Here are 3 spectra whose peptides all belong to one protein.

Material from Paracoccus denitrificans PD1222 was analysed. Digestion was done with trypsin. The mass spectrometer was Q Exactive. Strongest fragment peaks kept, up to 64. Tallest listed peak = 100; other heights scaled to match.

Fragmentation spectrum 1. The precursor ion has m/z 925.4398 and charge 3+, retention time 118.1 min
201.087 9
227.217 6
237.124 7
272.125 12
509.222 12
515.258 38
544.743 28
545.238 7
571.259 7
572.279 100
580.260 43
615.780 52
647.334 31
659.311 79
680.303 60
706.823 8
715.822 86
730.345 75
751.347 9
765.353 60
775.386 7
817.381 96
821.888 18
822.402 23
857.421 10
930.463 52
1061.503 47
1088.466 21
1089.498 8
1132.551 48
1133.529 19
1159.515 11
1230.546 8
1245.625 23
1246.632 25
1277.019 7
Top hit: AGHPQPDADGAAAAEAVIAMLSASGPQDR
Match confidence: 99%
Explained peaks:
515.258 y4
572.279 y5
659.311 y6
730.345 y7
817.381 y8
930.463 y9
1061.503 y10
1132.551 y11
1245.625 y12
509.222 b11++
1088.466 b12
544.743 b12++
1159.515 b13
580.260 b13++
1230.546 b14
615.780 b14++
680.303 b15++
715.822 b16++
765.353 b17++
821.888 b18++
857.421 b19++
1133.529 y24-H2O++
571.259 b6-NH3
201.087 int AE
272.125 int AAE
1246.632 y12 M+1

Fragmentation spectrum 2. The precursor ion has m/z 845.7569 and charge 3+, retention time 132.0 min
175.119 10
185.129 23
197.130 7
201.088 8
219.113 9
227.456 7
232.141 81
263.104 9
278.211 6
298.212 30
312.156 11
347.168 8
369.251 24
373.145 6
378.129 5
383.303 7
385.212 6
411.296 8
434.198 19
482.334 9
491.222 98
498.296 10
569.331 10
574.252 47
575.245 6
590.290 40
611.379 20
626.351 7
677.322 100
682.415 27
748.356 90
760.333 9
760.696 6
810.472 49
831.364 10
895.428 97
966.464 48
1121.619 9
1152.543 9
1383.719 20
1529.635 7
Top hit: LALLAEAQPVDFDWAFASVGSDGR
Match confidence: 99%
Explained peaks:
175.119 y1
232.141 y2
347.168 y3
434.198 y4
491.222 y5
590.290 y6
677.322 y7
748.356 y8
895.428 y9
966.464 y10
1152.543 y11
185.129 b2
298.212 b3
411.296 b4
482.334 b5
611.379 b6
682.415 b7
810.472 b8
1121.619 b11
1383.719 b13
383.303 a4
197.130 int PV
201.088 int AE
219.113 int AF
263.104 int DF
312.156 int PVD
369.251 int ALLA
378.129 int DFD
385.212 int LAEA
574.252 int PVDFD
760.333 int PVDFDW

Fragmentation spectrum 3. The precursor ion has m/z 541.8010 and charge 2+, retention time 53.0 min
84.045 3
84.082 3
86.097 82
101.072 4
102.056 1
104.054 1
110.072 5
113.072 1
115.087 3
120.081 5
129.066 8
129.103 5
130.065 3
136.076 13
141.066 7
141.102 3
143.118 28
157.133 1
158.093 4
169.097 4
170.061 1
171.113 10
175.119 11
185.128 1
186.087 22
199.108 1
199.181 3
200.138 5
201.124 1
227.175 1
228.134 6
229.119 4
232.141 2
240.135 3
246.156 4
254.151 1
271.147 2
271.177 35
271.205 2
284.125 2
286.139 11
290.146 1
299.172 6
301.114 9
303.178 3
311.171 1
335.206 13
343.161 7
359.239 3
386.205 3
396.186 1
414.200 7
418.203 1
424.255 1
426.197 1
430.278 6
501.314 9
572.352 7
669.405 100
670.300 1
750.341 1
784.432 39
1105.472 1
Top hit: AGGIDPAAALAR
Match confidence: 99%
Explained peaks:
175.119 y1
246.156 y2
359.239 y3
430.278 y4
501.314 y5
572.352 y6
669.405 y7
335.206 y7++
784.432 y8
129.066 b2
186.087 b3
299.172 b4
414.200 b5
396.186 b5-H2O
101.072 a2
158.093 a3
271.177 a4
386.205 a5
141.102 int PA-CO
143.118 int GI-CO
157.133 int AL-CO
169.097 int PA
171.113 int GI
185.128 int AL
201.124 int ID-CO
228.134 int GGI
229.119 int ID
240.135 int PAA
284.125 int DPA
286.139 int GID
311.171 int PAAA
343.161 int GGID
424.255 int PAAAL
86.097 immonium L/I

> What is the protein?
Hydroxypyruvate reductase (Pden_2195, A1B443).

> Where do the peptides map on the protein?
AGHPQPDADGAAAAEAVIAMLSASGPQDR (87-115), LALLAEAQPVDFDWAFASVGSDGR (321-344), AGGIDPAAALAR (365-376).

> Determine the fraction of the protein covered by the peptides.
covered=65; length=408 residues; coverage=16%